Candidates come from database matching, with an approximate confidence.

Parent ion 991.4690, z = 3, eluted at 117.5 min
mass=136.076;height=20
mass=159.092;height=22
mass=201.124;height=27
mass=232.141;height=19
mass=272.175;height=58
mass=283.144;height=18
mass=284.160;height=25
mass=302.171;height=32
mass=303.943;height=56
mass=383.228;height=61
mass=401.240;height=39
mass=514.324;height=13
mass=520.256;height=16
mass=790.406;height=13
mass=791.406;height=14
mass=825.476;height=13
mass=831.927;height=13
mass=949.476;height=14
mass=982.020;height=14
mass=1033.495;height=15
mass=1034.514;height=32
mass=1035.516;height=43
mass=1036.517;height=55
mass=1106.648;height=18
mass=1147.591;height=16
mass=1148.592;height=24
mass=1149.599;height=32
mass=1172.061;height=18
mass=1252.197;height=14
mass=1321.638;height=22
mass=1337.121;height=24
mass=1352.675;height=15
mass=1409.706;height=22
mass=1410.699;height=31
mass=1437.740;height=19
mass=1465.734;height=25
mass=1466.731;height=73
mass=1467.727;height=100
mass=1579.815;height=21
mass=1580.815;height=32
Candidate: WIGC[Carbamidomethyl]LATDSDWMVC[Carbamidomethyl]GGGPALTLWHLR
Estimated probability: 0.60
Close rivals: anything else, 0.40
Peak assignments:
| m/z | ion |
|---|---|
| 825.48 | y6 |
| 1106.65 | y9 |
| 1437.74 | y13 |
| 1172.06 | y21²⁺ |
| 1337.12 | y24²⁺ |
| 272.18 | a2 |
| 159.09 | immonium W |

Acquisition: This one is from Mus musculus. The sample: genotype: wild type; health: healthy. Digestion of the proteins employed trypsin. The mass spectrometer used was Q Exactive HF-X, with HCD as the fragmentation method.